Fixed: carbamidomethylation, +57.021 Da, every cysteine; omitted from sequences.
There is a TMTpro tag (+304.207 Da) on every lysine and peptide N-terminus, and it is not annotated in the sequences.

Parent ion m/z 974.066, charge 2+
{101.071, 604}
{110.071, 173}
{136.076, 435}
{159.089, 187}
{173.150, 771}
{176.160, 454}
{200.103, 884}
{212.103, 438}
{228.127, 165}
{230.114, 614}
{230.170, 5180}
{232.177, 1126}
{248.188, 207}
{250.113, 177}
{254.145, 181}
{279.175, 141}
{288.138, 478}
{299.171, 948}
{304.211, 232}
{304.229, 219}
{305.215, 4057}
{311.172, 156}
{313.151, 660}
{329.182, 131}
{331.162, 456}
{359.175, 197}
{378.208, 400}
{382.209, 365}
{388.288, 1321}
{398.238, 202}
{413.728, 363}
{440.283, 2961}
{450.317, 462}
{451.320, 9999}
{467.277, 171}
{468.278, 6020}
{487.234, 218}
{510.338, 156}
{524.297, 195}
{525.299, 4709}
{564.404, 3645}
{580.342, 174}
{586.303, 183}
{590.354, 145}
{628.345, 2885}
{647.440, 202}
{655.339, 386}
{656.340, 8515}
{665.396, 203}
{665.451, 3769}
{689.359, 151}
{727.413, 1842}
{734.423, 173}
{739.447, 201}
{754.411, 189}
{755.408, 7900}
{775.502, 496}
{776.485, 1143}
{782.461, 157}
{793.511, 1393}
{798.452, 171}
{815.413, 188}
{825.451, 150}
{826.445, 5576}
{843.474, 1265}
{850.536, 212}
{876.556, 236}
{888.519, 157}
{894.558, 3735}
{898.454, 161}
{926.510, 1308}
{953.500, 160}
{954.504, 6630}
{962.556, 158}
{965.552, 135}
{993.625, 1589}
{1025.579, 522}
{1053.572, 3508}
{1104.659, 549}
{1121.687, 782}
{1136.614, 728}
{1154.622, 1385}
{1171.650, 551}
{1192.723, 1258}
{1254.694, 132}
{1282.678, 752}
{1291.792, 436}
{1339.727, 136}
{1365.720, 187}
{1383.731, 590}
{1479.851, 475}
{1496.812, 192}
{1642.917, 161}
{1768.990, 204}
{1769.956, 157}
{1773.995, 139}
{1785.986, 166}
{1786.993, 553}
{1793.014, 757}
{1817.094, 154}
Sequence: YGMVAQVTQTLK [high]
Modified residues: only the fixed ones; Elemental formula: C75[13C]14H149N17[15N]4O24S; Explained intensity: 82%; Bond coverage: 11 of 11; Source protein: Apolipoprotein B-100 (APOB, P04114); Taxon: Homo sapiens; Residues whose order the peaks leave open: none
Peak assignments: 101.071 -> immonium Q, 136.076 -> immonium Y, 200.103 -> internal-AQ, 212.103 -> internal-TQ-H2O, 230.114 -> internal-TQ, 288.138 -> internal-GMV, 299.171 -> internal-VAQ, 305.215 -> cleaved tag, 311.172 -> internal-QVT-H2O, 313.151 -> internal-TQT-H2O, 329.182 -> internal-QVT, 331.162 -> internal-TQT, 359.175 -> internal-GMVA, 398.238 -> internal-VAQV, 440.283 -> a1, 451.320 -> y1, 468.278 -> b1, 525.299 -> b2, 564.404 -> y2, 628.345 -> a3, 647.440 -> y3-H2O, 656.340 -> b3, 665.451 -> y3, 727.413 -> a4, 755.408 -> b4, 775.502 -> y4-H2O, 776.485 -> y4-NH3, 793.511 -> y4, 798.452 -> a5, 826.445 -> b5, 894.558 -> y5, 926.510 -> a6, 954.504 -> b6, 965.552 -> prec-NH3^2, 993.625 -> y6, 1025.579 -> a7, 1053.572 -> b7, 1104.659 -> y7-NH3, 1121.687 -> y7, 1136.614 -> b8-H2O, 1154.622 -> b8, 1192.723 -> y8, 1282.678 -> b9, 1291.792 -> y9, 1365.720 -> b10-H2O, 1383.731 -> b10, 1479.851 -> y11, 1496.812 -> b11

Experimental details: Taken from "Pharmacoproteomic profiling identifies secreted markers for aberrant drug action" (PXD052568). The sample is from Homo sapiens. Sample details: strain: HepaRG. Digestion of the proteins employed trypsin.